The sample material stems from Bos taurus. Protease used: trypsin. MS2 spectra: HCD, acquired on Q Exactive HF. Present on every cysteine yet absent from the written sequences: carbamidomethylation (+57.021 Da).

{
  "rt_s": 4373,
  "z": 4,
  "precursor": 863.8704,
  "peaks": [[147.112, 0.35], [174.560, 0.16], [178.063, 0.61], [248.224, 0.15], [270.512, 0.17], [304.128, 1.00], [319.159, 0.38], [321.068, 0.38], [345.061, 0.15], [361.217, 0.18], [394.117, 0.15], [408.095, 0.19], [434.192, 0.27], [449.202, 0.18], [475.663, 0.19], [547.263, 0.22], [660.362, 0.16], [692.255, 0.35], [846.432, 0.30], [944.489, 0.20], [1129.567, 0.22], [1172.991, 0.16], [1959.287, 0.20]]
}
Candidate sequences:
#1 CCSFDGDADRIVYYYHDADGQFHLIDGDK [good]
Mods: only the fixed ones; Chemical formula: C150H210N40O51S2; Theoretical neutral mass: 3451.4510 Da; Mass error: +0.4 ppm; Share of listed intensity explained: 37%; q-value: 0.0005; Source protein: Phosphoacetylglucosamine mutase (PGM3, A0A3Q1LUV2); Protein positions: 453-481; Residues the ladder does not order: F4-D19, G20-Q21, F22-H23, G27-D28
Matched peaks: 147.11 y1, 319.16 y3, 434.19 y4, 547.26 y5, 660.36 y6, 944.49 y8, 1129.57 y10, 321.07 b2, 408.10 b3